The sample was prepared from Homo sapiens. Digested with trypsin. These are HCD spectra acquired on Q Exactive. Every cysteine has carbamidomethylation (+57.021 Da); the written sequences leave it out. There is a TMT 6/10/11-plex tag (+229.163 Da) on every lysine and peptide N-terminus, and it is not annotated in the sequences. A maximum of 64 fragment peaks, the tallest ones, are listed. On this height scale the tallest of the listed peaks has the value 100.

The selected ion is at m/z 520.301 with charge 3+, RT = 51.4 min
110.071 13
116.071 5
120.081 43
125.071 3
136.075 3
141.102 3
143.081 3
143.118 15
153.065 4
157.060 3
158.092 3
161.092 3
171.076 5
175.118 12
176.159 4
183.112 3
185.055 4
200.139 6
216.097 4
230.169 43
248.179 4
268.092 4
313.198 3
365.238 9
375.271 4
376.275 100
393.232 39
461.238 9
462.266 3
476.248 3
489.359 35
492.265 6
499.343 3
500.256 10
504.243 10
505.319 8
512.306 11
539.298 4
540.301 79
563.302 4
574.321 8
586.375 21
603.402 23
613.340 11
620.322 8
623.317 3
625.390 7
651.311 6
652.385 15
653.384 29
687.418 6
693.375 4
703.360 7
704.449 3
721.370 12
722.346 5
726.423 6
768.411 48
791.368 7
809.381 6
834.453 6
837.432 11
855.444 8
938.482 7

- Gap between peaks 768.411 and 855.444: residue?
  Peak-to-peak difference 87.033; matches serine (S), residue mass 87.032.

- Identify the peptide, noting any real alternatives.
  YFIDSTNLK
Posterior probability: 99%

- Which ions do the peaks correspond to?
  376.275 y1, 489.359 y2, 603.402 y3, 704.449 y4, 393.232 b1, 540.301 b2, 653.384 b3, 768.411 b4, 855.444 b5, 586.375 y3-17, 687.418 y4-17, 837.432 b5-18, 938.482 b6-18, 365.238 a1, 512.306 a2, 625.390 a3, 216.097 int. TN, 120.081 Imm-F, 136.075 Imm-Y, 230.169 tag ion
Likely co-fragmented peptide: NCFASVFEK, charge 3, m/z 520.61; its peaks: 504.243 b2, 505.319 y2, 651.311 b3, 652.385 y3, 722.346 b4, 809.381 b5